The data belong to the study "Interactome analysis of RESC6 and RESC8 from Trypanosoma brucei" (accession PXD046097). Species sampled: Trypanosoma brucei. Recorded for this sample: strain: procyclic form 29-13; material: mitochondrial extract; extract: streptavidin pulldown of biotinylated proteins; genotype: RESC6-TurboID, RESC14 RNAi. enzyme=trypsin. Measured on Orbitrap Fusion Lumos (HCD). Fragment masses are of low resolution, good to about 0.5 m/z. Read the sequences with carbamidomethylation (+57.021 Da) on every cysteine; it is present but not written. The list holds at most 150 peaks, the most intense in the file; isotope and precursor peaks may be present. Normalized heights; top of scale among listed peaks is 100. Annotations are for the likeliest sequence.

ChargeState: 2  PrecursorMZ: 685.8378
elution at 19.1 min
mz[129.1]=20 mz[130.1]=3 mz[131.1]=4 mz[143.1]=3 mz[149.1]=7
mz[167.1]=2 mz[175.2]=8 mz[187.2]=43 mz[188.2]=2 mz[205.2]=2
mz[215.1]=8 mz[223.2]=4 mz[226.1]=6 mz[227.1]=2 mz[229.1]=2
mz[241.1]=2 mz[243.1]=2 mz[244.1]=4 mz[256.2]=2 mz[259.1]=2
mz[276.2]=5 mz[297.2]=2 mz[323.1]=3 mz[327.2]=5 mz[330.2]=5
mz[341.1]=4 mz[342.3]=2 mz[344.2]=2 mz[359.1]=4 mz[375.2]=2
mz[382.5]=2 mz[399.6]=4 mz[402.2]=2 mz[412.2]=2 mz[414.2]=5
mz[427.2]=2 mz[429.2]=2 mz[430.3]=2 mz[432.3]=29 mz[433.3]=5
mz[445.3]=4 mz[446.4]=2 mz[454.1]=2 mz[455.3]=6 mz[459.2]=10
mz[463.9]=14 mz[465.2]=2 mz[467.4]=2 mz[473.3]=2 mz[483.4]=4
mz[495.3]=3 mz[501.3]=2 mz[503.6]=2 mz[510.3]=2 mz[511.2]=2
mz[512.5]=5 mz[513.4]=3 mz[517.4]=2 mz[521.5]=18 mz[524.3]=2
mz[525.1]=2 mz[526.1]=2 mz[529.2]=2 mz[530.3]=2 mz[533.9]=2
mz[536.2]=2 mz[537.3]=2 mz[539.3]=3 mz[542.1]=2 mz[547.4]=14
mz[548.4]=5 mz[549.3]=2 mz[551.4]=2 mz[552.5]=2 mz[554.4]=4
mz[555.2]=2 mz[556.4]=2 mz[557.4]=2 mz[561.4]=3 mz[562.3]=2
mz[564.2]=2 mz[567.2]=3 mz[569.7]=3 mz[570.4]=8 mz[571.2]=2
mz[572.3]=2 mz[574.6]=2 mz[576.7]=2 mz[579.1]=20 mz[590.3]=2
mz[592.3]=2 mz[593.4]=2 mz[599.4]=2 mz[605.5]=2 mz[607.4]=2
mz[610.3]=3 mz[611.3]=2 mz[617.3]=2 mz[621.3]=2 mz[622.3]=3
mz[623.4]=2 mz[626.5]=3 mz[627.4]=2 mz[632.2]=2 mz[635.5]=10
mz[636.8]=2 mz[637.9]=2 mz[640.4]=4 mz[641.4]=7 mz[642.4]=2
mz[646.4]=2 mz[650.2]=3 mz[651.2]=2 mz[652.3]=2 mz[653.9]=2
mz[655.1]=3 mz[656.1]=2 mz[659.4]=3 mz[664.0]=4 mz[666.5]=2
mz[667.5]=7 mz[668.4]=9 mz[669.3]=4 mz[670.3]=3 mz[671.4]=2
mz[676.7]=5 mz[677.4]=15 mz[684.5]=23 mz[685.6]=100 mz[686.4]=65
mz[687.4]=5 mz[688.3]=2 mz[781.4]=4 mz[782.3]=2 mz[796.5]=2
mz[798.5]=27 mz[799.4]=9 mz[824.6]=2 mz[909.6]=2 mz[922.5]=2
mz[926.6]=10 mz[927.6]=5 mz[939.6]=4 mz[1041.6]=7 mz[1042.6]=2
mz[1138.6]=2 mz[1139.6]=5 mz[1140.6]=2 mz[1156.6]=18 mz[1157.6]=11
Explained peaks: {"175.2": "y1 +R", "276.2": "y2 +T", "375.2": "y3 +V", "432.3": "y4 +G", "547.4": "y5 +D", "798.5": "y7 +NH", "926.6": "y8 +K", "463.9": "y8++", "1041.6": "y9 +D", "521.5": "y9++", "1156.6": "y10 +D", "579.1": "y10++", "635.5": "y11++ +L", "215.1": "b2 +TL", "330.2": "b3 +D", "445.3": "b4 +D", "939.6": "b8", "530.3": "y5-NH3", "909.6": "y8-NH3", "512.5": "y9-H2O++", "1138.6": "y10-H2O", "1139.6": "y10-NH3", "427.2": "b4-H2O", "922.5": "b8-NH3", "187.2": "a2", "433.3": "y4 iso1", "548.4": "y5 iso1", "799.4": "y7 iso1", "927.6": "y8 iso1", "1042.6": "y9 iso1", "1140.6": "y10-NH3 iso1", "1157.6": "y10 iso1"}
Sequences that fit: {"TLDDKNHDGVTR": "99%"}
Monoisotopic mass: 1369.6586 Da
Intensity explained: 36%
Bonds covered: 10 of 11
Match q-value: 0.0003
Measured neutral mass: 1369.661 Da